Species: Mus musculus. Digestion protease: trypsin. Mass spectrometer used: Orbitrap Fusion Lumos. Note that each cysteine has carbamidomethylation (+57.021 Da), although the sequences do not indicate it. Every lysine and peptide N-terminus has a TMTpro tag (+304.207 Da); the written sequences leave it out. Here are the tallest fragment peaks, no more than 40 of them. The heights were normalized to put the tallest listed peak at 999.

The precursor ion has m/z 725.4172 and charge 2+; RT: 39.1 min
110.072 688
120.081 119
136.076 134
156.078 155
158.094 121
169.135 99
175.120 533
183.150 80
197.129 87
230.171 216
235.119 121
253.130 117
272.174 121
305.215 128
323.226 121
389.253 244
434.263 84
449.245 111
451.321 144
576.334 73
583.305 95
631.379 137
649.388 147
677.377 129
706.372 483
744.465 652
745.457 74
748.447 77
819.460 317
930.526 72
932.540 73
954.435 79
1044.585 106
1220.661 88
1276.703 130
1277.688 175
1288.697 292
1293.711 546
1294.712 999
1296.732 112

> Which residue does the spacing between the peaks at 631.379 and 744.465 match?
The gap equals 113.086 and corresponds to leucine or isoleucine (L/I), which has a residue mass of 113.084.

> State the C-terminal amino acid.
R, arginine.

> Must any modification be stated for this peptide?
No, there is none to report.

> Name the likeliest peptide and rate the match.
TNADIIETLR
Confidence: 99%

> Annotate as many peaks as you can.
y(1)-NH3: 158.094
y(1): 175.120
whole tag: 305.215
y(3): 389.253
y(5): 631.379
b(4): 706.372
y(6): 744.465
b(5): 819.460
y(8): 930.526
b(6): 932.540